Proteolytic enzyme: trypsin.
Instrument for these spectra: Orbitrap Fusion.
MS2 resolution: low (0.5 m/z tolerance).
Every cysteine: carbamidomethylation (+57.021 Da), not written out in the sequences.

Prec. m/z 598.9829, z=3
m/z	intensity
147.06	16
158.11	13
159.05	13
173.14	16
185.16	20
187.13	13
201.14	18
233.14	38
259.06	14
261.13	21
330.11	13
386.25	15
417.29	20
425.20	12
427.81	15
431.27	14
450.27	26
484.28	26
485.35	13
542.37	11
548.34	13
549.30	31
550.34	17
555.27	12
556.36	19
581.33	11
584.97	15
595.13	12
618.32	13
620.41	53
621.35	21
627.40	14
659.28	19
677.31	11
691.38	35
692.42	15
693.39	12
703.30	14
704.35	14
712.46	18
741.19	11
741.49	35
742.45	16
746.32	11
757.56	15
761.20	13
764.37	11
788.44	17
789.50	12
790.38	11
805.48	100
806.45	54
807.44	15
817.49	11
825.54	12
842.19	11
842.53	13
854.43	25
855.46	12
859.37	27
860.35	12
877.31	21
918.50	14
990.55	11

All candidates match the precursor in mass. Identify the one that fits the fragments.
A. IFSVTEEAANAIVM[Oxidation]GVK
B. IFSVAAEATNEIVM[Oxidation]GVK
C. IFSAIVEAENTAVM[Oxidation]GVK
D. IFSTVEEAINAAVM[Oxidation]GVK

D: IFSTVEEAINAAVM[Oxidation]GVK. Matching b and y ions: 9 for A, 5 for B, 5 for C and 12 for D.

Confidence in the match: 99%
Assignments:
805.48	y8
620.41	y6
233.14	a2
691.38	y7
549.30	y5
450.27	y4
261.13	b2
621.35	y6 isotope
877.31	b8
659.28	b6-H2O
788.44	b7-H2O or y8-NH3
147.06	y1
692.42	y7 isotope
918.50	y9
431.27	b4-H2O
548.34	b5
990.55	b9
677.31	b6